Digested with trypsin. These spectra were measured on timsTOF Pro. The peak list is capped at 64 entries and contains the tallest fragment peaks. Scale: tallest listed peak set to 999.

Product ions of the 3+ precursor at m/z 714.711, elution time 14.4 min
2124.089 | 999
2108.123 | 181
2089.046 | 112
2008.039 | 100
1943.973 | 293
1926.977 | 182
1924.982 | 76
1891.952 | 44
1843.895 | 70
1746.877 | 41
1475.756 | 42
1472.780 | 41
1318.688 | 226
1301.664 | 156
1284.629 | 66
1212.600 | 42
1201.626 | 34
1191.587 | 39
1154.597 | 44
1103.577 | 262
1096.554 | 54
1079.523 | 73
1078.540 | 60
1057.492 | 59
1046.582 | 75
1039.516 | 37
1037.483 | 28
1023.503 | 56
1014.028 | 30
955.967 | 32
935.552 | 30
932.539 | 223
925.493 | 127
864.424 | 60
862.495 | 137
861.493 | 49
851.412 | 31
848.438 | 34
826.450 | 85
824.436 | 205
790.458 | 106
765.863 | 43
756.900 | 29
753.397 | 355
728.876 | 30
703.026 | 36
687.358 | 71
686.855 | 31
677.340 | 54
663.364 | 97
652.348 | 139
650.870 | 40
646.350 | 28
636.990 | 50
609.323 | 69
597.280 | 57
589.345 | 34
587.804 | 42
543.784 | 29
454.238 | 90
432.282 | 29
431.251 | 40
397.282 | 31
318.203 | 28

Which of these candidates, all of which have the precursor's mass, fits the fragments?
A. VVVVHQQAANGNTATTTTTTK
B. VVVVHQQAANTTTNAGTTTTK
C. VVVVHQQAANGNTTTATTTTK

A (VVVVHQQAANGNTATTTTTTK).

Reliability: very strong
Annotated peaks: 397.282 is b4, 431.251 is b8 2+, 454.238 is y9-H2O 2+, 543.784 is b11-NH3 2+, 597.280 is y12-NH3 2+, 609.323 is b12 2+, 652.348 is y6, 686.855 is b14-NH3 2+, 753.397 is y7, 790.458 is b7, 824.436 is y8, 861.493 is b8, 864.424 is y17-H2O 2+, 925.493 is y9, 932.539 is b9, 1039.516 is y10, 1046.582 is b10, 1078.540 is y11-H2O, 1079.523 is y11-NH3, 1096.554 is y11, 1103.577 is b11, 1301.664 is b13-NH3, 1318.688 is b13, 1472.780 is b15-H2O, 1926.977 is y19-NH3, 1943.973 is y19